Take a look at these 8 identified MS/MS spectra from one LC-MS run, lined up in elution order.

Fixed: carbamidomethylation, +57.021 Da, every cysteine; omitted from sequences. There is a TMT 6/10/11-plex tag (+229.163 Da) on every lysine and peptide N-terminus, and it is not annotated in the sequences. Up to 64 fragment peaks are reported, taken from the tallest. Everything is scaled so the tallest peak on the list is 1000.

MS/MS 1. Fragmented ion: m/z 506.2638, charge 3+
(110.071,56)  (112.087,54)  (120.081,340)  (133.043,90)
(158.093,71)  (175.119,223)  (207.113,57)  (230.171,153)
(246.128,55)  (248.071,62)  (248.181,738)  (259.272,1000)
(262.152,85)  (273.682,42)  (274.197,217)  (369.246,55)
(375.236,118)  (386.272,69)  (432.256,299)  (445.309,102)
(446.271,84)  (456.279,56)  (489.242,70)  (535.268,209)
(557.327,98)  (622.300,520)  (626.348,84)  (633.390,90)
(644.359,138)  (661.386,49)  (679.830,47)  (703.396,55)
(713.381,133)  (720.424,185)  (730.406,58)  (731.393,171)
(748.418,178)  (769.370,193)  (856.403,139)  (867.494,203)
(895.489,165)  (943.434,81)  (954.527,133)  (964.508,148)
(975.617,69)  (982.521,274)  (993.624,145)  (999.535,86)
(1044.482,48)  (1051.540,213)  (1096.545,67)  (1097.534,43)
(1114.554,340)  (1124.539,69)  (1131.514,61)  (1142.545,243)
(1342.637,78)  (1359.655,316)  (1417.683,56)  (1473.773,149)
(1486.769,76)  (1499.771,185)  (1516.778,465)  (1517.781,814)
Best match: RSTSSFSCLSR
Assignment confidence: 99%
Alternative assignments: n/a
Assigned peaks:
(110.071,56)[unassigned]  (112.087,54)[imm(R-NH3)]  (120.081,340)[imm(F)]  (133.043,90)[imm(C(cam))]
(158.093,71)[y(1)-NH3]  (175.119,223)[y(1)]  (207.113,57)[unassigned]  (230.171,153)[tag ion]
(246.128,55)[unassigned]  (248.071,62)[unassigned]  (248.181,738)[unassigned]  (259.272,1000)[unassigned]
(262.152,85)[y(2)]  (273.682,42)[unassigned]  (274.197,217)[unassigned]  (369.246,55)[unassigned]
(375.236,118)[y(3)]  (386.272,69)[b(1)]  (432.256,299)[unassigned]  (445.309,102)[a(2)]
(446.271,84)[unassigned]  (456.279,56)[b(2)-NH3]  (489.242,70)[unassigned]  (535.268,209)[y(4)]
(557.327,98)[b(3)-NH3]  (622.300,520)[y(5)]  (626.348,84)[unassigned]  (633.390,90)[a(4)]
(644.359,138)[b(4)-NH3]  (661.386,49)[b(4)]  (679.830,47)[unassigned]  (703.396,55)[unassigned]
(713.381,133)[unassigned]  (720.424,185)[a(5)]  (730.406,58)[b(5)-H2O]  (731.393,171)[b(5)-NH3]
(748.418,178)[b(5)]  (769.370,193)[y(6)]  (856.403,139)[y(7)]  (867.494,203)[a(6)]
(895.489,165)[b(6)]  (943.434,81)[y(8)]  (954.527,133)[a(7)]  (964.508,148)[b(7)-H2O]
(975.617,69)[unassigned]  (982.521,274)[b(7)]  (993.624,145)[unassigned]  (999.535,86)[unassigned]
(1044.482,48)[y(9)]  (1051.540,213)[unassigned]  (1096.545,67)[unassigned]  (1097.534,43)[unassigned]
(1114.554,340)[a(8)]  (1124.539,69)[b(8)-H2O]  (1131.514,61)[y(10)]  (1142.545,243)[b(8)]
(1342.637,78)[unassigned]  (1359.655,316)[unassigned]  (1417.683,56)[unassigned]  (1473.773,149)[unassigned]
(1486.769,76)[unassigned]  (1499.771,185)[unassigned]  (1516.778,465)[prec]  (1517.781,814)[prec isotope]

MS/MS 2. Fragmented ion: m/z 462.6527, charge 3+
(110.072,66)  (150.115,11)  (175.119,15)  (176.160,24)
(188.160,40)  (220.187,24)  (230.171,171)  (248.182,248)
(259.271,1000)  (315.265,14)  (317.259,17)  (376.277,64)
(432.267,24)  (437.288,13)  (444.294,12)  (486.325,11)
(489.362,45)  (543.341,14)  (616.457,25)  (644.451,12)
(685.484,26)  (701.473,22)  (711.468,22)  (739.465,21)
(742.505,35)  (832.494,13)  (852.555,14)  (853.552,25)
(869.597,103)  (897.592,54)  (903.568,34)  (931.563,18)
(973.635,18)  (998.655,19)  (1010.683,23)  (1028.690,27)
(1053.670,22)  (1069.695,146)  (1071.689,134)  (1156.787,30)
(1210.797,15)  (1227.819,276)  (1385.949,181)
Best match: GKGPVLK
Assignment confidence: 90%
Alternative assignments: n/a
Assigned peaks:
(110.072,66)[unassigned]  (150.115,11)[unassigned]  (175.119,15)[unassigned]  (176.160,24)[unassigned]
(188.160,40)[unassigned]  (220.187,24)[unassigned]  (230.171,171)[tag ion]  (248.182,248)[unassigned]
(259.271,1000)[unassigned]  (315.265,14)[unassigned]  (317.259,17)[unassigned]  (376.277,64)[y(1)]
(432.267,24)[unassigned]  (437.288,13)[unassigned]  (444.294,12)[unassigned]  (486.325,11)[unassigned]
(489.362,45)[y(2)]  (543.341,14)[unassigned]  (616.457,25)[a(2)]  (644.451,12)[b(2)]
(685.484,26)[y(4)]  (701.473,22)[b(3)]  (711.468,22)[unassigned]  (739.465,21)[unassigned]
(742.505,35)[y(5)]  (832.494,13)[unassigned]  (852.555,14)[unassigned]  (853.552,25)[unassigned]
(869.597,103)[a(5)]  (897.592,54)[b(5)]  (903.568,34)[unassigned]  (931.563,18)[unassigned]
(973.635,18)[unassigned]  (998.655,19)[unassigned]  (1010.683,23)[b(6)]  (1028.690,27)[unassigned]
(1053.670,22)[unassigned]  (1069.695,146)[unassigned]  (1071.689,134)[unassigned]  (1156.787,30)[unassigned]
(1210.797,15)[unassigned]  (1227.819,276)[unassigned]  (1385.949,181)[prec]

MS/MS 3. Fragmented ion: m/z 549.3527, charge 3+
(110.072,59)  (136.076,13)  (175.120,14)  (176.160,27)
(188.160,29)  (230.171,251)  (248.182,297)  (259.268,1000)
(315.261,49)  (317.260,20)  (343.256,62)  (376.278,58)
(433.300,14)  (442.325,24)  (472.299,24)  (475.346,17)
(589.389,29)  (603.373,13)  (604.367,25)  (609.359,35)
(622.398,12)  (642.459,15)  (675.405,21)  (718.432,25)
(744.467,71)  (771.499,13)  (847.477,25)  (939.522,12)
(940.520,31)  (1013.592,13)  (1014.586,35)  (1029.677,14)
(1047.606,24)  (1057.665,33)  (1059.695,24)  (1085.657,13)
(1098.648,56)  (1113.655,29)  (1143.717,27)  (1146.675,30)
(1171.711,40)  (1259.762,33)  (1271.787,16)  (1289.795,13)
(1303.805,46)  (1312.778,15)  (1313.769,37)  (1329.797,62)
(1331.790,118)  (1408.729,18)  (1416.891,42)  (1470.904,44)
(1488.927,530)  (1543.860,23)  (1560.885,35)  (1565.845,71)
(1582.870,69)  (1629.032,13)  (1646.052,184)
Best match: LVKEENVK
Assignment confidence: 90%
Alternative assignments: n/a
Assigned peaks:
(110.072,59)[unassigned]  (136.076,13)[unassigned]  (175.120,14)[unassigned]  (176.160,27)[unassigned]
(188.160,29)[unassigned]  (230.171,251)[tag ion]  (248.182,297)[unassigned]  (259.268,1000)[unassigned]
(315.261,49)[a(1)]  (317.260,20)[unassigned]  (343.256,62)[b(1)]  (376.278,58)[y(1)]
(433.300,14)[unassigned]  (442.325,24)[b(2)]  (472.299,24)[unassigned]  (475.346,17)[y(2)]
(589.389,29)[y(3)]  (603.373,13)[unassigned]  (604.367,25)[unassigned]  (609.359,35)[unassigned]
(622.398,12)[unassigned]  (642.459,15)[unassigned]  (675.405,21)[unassigned]  (718.432,25)[y(4)]
(744.467,71)[unassigned]  (771.499,13)[unassigned]  (847.477,25)[y(5)]  (939.522,12)[unassigned]
(940.520,31)[unassigned]  (1013.592,13)[unassigned]  (1014.586,35)[unassigned]  (1029.677,14)[a(5)]
(1047.606,24)[unassigned]  (1057.665,33)[b(5)]  (1059.695,24)[unassigned]  (1085.657,13)[unassigned]
(1098.648,56)[unassigned]  (1113.655,29)[unassigned]  (1143.717,27)[a(6)]  (1146.675,30)[unassigned]
(1171.711,40)[b(6)]  (1259.762,33)[unassigned]  (1271.787,16)[unassigned]  (1289.795,13)[unassigned]
(1303.805,46)[y(7)]  (1312.778,15)[unassigned]  (1313.769,37)[unassigned]  (1329.797,62)[unassigned]
(1331.790,118)[unassigned]  (1408.729,18)[unassigned]  (1416.891,42)[unassigned]  (1470.904,44)[unassigned]
(1488.927,530)[unassigned]  (1543.860,23)[unassigned]  (1560.885,35)[unassigned]  (1565.845,71)[unassigned]
(1582.870,69)[unassigned]  (1629.032,13)[unassigned]  (1646.052,184)[prec]

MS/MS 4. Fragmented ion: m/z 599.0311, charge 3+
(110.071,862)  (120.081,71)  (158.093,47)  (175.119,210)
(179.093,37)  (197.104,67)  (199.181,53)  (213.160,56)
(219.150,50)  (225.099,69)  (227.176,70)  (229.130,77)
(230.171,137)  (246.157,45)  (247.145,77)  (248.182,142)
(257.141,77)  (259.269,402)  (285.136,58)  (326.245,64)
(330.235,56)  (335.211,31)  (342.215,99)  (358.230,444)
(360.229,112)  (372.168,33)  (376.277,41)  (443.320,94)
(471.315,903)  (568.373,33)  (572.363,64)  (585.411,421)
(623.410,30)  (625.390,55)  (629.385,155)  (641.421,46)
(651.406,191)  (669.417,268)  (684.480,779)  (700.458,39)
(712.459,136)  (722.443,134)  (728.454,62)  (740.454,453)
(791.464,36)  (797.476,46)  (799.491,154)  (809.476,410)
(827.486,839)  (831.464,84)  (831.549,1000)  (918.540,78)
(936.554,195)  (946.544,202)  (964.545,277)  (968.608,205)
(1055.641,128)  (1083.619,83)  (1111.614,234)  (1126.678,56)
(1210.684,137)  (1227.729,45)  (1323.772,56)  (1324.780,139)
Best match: QLPTASHFVLILAR
Assignment confidence: 99%
Alternative assignments: n/a
Assigned peaks:
(110.071,862)[imm(H)]  (120.081,71)[imm(F)]  (158.093,47)[y(1)-NH3]  (175.119,210)[y(1)]
(179.093,37)[unassigned]  (197.104,67)[internal SH-CO]  (199.181,53)[internal LI-CO]  (213.160,56)[internal VL]
(219.150,50)[internal FV-CO]  (225.099,69)[internal SH]  (227.176,70)[internal LI]  (229.130,77)[y(2)-NH3]
(230.171,137)[tag ion]  (246.157,45)[y(2)]  (247.145,77)[internal FV]  (248.182,142)[unassigned]
(257.141,77)[internal HF-CO]  (259.269,402)[unassigned]  (285.136,58)[internal HF]  (326.245,64)[internal VLI]
(330.235,56)[a(1)]  (335.211,31)[unassigned]  (342.215,99)[y(3)-NH3]  (358.230,444)[b(1)]
(360.229,112)[internal FVL]  (372.168,33)[internal SHF]  (376.277,41)[unassigned]  (443.320,94)[a(2)]
(471.315,903)[b(2)]  (568.373,33)[b(3)]  (572.363,64)[unassigned]  (585.411,421)[y(5)]
(623.410,30)[unassigned]  (625.390,55)[unassigned]  (629.385,155)[unassigned]  (641.421,46)[a(4)]
(651.406,191)[b(4)-H2O]  (669.417,268)[b(4)]  (684.480,779)[y(6)]  (700.458,39)[unassigned]
(712.459,136)[a(5)]  (722.443,134)[b(5)-H2O]  (728.454,62)[unassigned]  (740.454,453)[b(5)]
(791.464,36)[unassigned]  (797.476,46)[unassigned]  (799.491,154)[a(6)]  (809.476,410)[b(6)-H2O]
(827.486,839)[b(6)]  (831.464,84)[unassigned]  (831.549,1000)[y(7)]  (918.540,78)[unassigned]
(936.554,195)[a(7)]  (946.544,202)[unassigned]  (964.545,277)[b(7)]  (968.608,205)[y(8)]
(1055.641,128)[y(9)]  (1083.619,83)[a(8)]  (1111.614,234)[b(8)]  (1126.678,56)[y(10)]
(1210.684,137)[b(9)]  (1227.729,45)[y(11)]  (1323.772,56)[b(10)]  (1324.780,139)[y(12)]

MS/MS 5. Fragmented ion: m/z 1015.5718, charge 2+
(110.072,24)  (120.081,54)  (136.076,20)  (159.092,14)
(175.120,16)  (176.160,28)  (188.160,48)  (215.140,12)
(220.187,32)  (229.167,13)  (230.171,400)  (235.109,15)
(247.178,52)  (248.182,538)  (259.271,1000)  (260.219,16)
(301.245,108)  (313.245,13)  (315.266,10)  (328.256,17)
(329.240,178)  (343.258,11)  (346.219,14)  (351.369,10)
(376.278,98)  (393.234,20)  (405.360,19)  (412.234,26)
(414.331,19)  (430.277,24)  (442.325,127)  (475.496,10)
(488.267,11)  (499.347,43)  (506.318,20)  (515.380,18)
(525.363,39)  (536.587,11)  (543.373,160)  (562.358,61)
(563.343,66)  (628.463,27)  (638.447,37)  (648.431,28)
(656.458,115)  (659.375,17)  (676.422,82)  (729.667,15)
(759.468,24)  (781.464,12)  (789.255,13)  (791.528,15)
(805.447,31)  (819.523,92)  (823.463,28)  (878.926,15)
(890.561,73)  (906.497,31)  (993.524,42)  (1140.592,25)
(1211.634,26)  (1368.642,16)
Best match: VLTLYAFSTENWK
Assignment confidence: 99%
Alternative assignments: n/a
Assigned peaks:
(110.072,24)[unassigned]  (120.081,54)[imm(F)]  (136.076,20)[imm(Y)]  (159.092,14)[imm(W)]
(175.120,16)[unassigned]  (176.160,28)[unassigned]  (188.160,48)[unassigned]  (215.140,12)[unassigned]
(220.187,32)[unassigned]  (229.167,13)[unassigned]  (230.171,400)[tag ion]  (235.109,15)[unassigned]
(247.178,52)[unassigned]  (248.182,538)[unassigned]  (259.271,1000)[unassigned]  (260.219,16)[unassigned]
(301.245,108)[a(1)]  (313.245,13)[unassigned]  (315.266,10)[unassigned]  (328.256,17)[unassigned]
(329.240,178)[b(1)]  (343.258,11)[unassigned]  (346.219,14)[unassigned]  (351.369,10)[unassigned]
(376.278,98)[y(1)]  (393.234,20)[unassigned]  (405.360,19)[unassigned]  (412.234,26)[unassigned]
(414.331,19)[a(2)]  (430.277,24)[unassigned]  (442.325,127)[b(2)]  (475.496,10)[unassigned]
(488.267,11)[unassigned]  (499.347,43)[unassigned]  (506.318,20)[unassigned]  (515.380,18)[a(3)]
(525.363,39)[b(3)-H2O]  (536.587,11)[unassigned]  (543.373,160)[b(3)]  (562.358,61)[y(2)]
(563.343,66)[unassigned]  (628.463,27)[a(4)]  (638.447,37)[b(4)-H2O]  (648.431,28)[unassigned]
(656.458,115)[b(4)]  (659.375,17)[y(3)-NH3]  (676.422,82)[unassigned]  (729.667,15)[unassigned]
(759.468,24)[unassigned]  (781.464,12)[unassigned]  (789.255,13)[unassigned]  (791.528,15)[a(5)]
(805.447,31)[y(4)]  (819.523,92)[b(5)]  (823.463,28)[unassigned]  (878.926,15)[unassigned]
(890.561,73)[b(6)]  (906.497,31)[y(5)]  (993.524,42)[y(6)]  (1140.592,25)[y(7)]
(1211.634,26)[y(8)]  (1368.642,16)[unassigned]

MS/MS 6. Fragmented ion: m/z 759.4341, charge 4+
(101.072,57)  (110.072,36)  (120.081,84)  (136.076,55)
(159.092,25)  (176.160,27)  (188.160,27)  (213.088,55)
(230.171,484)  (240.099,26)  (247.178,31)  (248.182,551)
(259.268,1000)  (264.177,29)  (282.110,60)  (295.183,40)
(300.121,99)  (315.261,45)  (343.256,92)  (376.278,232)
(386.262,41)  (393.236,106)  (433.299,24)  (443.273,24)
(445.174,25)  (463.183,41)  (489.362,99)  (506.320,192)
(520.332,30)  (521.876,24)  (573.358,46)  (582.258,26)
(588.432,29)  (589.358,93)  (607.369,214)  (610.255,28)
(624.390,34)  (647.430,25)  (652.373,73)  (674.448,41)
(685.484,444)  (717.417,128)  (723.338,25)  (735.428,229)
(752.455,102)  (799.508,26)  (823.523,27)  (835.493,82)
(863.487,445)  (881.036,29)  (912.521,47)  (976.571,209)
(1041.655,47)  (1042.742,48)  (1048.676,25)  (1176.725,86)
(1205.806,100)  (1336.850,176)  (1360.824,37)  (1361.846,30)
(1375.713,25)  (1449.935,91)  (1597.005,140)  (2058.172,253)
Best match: YLTQQLPDSYFIMYKPVLK
Assignment confidence: 99%
Alternative assignments: n/a
Assigned peaks:
(101.072,57)[imm(Q)]  (110.072,36)[unassigned]  (120.081,84)[imm(F)]  (136.076,55)[imm(Y)]
(159.092,25)[unassigned]  (176.160,27)[unassigned]  (188.160,27)[unassigned]  (213.088,55)[internal PD]
(230.171,484)[tag ion]  (240.099,26)[unassigned]  (247.178,31)[unassigned]  (248.182,551)[unassigned]
(259.268,1000)[unassigned]  (264.177,29)[unassigned]  (282.110,60)[internal PDS-H2O]  (295.183,40)[unassigned]
(300.121,99)[internal PDS]  (315.261,45)[unassigned]  (343.256,92)[unassigned]  (376.278,232)[y(1)]
(386.262,41)[unassigned]  (393.236,106)[b(1)]  (433.299,24)[unassigned]  (443.273,24)[unassigned]
(445.174,25)[unassigned]  (463.183,41)[internal PDSY]  (489.362,99)[y(2)]  (506.320,192)[b(2)]
(520.332,30)[unassigned]  (521.876,24)[y(5)^2]  (573.358,46)[unassigned]  (582.258,26)[unassigned]
(588.432,29)[y(3)]  (589.358,93)[b(3)-H2O]  (607.369,214)[b(3)]  (610.255,28)[internal PDSYF]
(624.390,34)[unassigned]  (647.430,25)[unassigned]  (652.373,73)[internal MYK]  (674.448,41)[unassigned]
(685.484,444)[y(4)]  (717.417,128)[b(4)-H2O]  (723.338,25)[internal PDSYFI]  (735.428,229)[b(4)]
(752.455,102)[unassigned]  (799.508,26)[unassigned]  (823.523,27)[unassigned]  (835.493,82)[a(5)]
(863.487,445)[b(5)]  (881.036,29)[unassigned]  (912.521,47)[unassigned]  (976.571,209)[b(6)]
(1041.655,47)[unassigned]  (1042.742,48)[y(5)]  (1048.676,25)[unassigned]  (1176.725,86)[unassigned]
(1205.806,100)[y(6)]  (1336.850,176)[y(7)]  (1360.824,37)[unassigned]  (1361.846,30)[unassigned]
(1375.713,25)[unassigned]  (1449.935,91)[y(8)]  (1597.005,140)[y(9)]  (2058.172,253)[unassigned]

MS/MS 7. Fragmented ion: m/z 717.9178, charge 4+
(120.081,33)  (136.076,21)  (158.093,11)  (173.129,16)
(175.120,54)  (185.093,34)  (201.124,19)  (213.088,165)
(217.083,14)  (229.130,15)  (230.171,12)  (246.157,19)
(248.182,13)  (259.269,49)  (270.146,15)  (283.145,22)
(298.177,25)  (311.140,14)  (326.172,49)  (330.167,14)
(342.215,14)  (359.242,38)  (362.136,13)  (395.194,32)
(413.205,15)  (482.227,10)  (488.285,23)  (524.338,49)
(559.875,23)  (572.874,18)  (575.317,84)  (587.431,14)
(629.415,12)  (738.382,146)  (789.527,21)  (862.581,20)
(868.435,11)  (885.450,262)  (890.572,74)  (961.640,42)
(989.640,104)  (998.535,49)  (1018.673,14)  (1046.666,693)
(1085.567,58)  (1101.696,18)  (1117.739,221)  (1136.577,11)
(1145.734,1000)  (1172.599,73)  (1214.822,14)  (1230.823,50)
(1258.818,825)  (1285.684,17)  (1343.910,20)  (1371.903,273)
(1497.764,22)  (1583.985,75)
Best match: KTTTVGVIIPDISSIFYSELAR
Assignment confidence: 99%
Alternative assignments: n/a
Assigned peaks:
(120.081,33)[imm(F)]  (136.076,21)[imm(Y)]  (158.093,11)[y(1)-NH3]  (173.129,16)[internal TV-CO]
(175.120,54)[y(1)]  (185.093,34)[internal PD-CO]  (201.124,19)[internal TV]  (213.088,165)[internal PD]
(217.083,14)[internal SE]  (229.130,15)[y(2)-NH3]  (230.171,12)[tag ion]  (246.157,19)[y(2)]
(248.182,13)[unassigned]  (259.269,49)[unassigned]  (270.146,15)[unassigned]  (283.145,22)[internal FY-CO]
(298.177,25)[unassigned]  (311.140,14)[internal FY]  (326.172,49)[internal IPD]  (330.167,14)[internal SEL]
(342.215,14)[y(3)-NH3]  (359.242,38)[y(3)]  (362.136,13)[unassigned]  (395.194,32)[unassigned]
(413.205,15)[internal PDIS]  (482.227,10)[unassigned]  (488.285,23)[y(4)]  (524.338,49)[unassigned]
(559.875,23)[unassigned]  (572.874,18)[unassigned]  (575.317,84)[y(5)]  (587.431,14)[b(1)]
(629.415,12)[unassigned]  (738.382,146)[y(6)]  (789.527,21)[b(3)]  (862.581,20)[a(4)]
(868.435,11)[unassigned]  (885.450,262)[y(7)]  (890.572,74)[b(4)]  (961.640,42)[unassigned]
(989.640,104)[b(5)]  (998.535,49)[y(8)]  (1018.673,14)[a(6)]  (1046.666,693)[b(6)]
(1085.567,58)[y(9)]  (1101.696,18)[unassigned]  (1117.739,221)[a(7)]  (1136.577,11)[unassigned]
(1145.734,1000)[b(7)]  (1172.599,73)[y(10)]  (1214.822,14)[unassigned]  (1230.823,50)[a(8)]
(1258.818,825)[b(8)]  (1285.684,17)[y(11)]  (1343.910,20)[a(9)]  (1371.903,273)[b(9)]
(1497.764,22)[y(13)]  (1583.985,75)[b(11)]

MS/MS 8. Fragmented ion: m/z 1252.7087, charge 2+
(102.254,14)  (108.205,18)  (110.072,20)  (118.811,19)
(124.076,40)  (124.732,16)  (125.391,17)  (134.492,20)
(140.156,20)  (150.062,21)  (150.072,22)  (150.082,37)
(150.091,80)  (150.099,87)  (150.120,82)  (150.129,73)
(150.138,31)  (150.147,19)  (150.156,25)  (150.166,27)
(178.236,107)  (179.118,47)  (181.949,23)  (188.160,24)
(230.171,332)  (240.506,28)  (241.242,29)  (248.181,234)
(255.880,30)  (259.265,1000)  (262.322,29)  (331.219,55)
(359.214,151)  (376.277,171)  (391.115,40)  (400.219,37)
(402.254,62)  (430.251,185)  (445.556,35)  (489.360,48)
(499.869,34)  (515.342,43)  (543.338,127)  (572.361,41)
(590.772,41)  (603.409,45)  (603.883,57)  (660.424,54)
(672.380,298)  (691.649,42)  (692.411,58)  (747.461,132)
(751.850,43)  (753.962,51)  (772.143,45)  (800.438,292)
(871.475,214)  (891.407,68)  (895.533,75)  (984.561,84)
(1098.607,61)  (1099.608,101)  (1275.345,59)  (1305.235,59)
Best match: EALEQAINISQALFSGNIK
Assignment confidence: 99%
Alternative assignments: n/a
Assigned peaks:
(102.254,14)[unassigned]  (108.205,18)[unassigned]  (110.072,20)[unassigned]  (118.811,19)[unassigned]
(124.076,40)[unassigned]  (124.732,16)[unassigned]  (125.391,17)[unassigned]  (134.492,20)[unassigned]
(140.156,20)[unassigned]  (150.062,21)[unassigned]  (150.072,22)[unassigned]  (150.082,37)[unassigned]
(150.091,80)[unassigned]  (150.099,87)[unassigned]  (150.120,82)[unassigned]  (150.129,73)[unassigned]
(150.138,31)[unassigned]  (150.147,19)[unassigned]  (150.156,25)[unassigned]  (150.166,27)[unassigned]
(178.236,107)[unassigned]  (179.118,47)[unassigned]  (181.949,23)[unassigned]  (188.160,24)[unassigned]
(230.171,332)[tag ion]  (240.506,28)[unassigned]  (241.242,29)[unassigned]  (248.181,234)[unassigned]
(255.880,30)[unassigned]  (259.265,1000)[unassigned]  (262.322,29)[unassigned]  (331.219,55)[a(1)]
(359.214,151)[b(1)]  (376.277,171)[y(1)]  (391.115,40)[unassigned]  (400.219,37)[internal ISQA]
(402.254,62)[a(2)]  (430.251,185)[b(2)]  (445.556,35)[unassigned]  (489.360,48)[y(2)]
(499.869,34)[unassigned]  (515.342,43)[a(3)]  (543.338,127)[b(3)]  (572.361,41)[unassigned]
(590.772,41)[unassigned]  (603.409,45)[y(3)]  (603.883,57)[unassigned]  (660.424,54)[y(4)]
(672.380,298)[b(4)]  (691.649,42)[unassigned]  (692.411,58)[unassigned]  (747.461,132)[y(5)]
(751.850,43)[unassigned]  (753.962,51)[unassigned]  (772.143,45)[unassigned]  (800.438,292)[b(5)]
(871.475,214)[b(6)]  (891.407,68)[unassigned]  (895.533,75)[unassigned]  (984.561,84)[b(7)]
(1098.607,61)[b(8)]  (1099.608,101)[unassigned]  (1275.345,59)[unassigned]  (1305.235,59)[unassigned]

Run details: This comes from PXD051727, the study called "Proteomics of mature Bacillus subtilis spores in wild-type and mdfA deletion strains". Sample: Bacillus subtilis PY79. Experimental condition: strain: PY79; material: mature spores; extract: high pH reversed-phase peptide fraction; fraction: 8. The peptides come from proteins digested with trypsin. For these measurements the instrument was Orbitrap Fusion.